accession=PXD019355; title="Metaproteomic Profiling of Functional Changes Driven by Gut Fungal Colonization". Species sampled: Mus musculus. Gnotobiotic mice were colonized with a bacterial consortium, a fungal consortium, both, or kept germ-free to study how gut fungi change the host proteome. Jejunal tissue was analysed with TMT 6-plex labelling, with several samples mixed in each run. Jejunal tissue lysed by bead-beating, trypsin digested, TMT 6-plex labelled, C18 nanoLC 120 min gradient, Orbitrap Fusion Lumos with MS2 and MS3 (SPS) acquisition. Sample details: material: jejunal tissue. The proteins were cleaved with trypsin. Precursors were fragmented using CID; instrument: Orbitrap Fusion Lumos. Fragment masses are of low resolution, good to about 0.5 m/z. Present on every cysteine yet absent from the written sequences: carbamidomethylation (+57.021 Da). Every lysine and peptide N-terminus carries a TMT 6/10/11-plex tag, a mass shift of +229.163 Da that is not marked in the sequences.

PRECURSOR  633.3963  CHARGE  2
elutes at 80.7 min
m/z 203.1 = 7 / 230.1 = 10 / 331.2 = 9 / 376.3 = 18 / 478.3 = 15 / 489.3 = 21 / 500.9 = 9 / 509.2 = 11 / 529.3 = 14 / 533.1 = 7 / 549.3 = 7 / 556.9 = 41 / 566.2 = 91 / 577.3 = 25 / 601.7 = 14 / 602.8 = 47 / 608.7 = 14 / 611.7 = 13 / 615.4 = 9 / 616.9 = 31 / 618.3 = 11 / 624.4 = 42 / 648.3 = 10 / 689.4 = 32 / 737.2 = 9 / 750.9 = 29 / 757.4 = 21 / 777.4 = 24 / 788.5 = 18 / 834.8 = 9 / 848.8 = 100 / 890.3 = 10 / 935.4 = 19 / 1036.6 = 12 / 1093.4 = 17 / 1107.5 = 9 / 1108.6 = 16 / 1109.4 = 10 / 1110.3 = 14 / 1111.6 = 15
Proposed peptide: TFVAELK
Probability: 99%
Calculated mass: 1264.7797 Da
Precursor mass error: -1.3 ppm
Intensity explained: 30%
Bond coverage: 6 of 6
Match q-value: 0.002
Precursor neutral mass: 1264.778 Da
Specificity: one end was not made by the enzyme
Marked peaks:
331.2  b1
376.3  y1
478.3  b2
489.3  y2
549.3  a3
577.3  b3
618.3  y3
624.4  precursor-18^2+
648.3  b4
689.4  y4
777.4  b5
788.5  y5
935.4  y6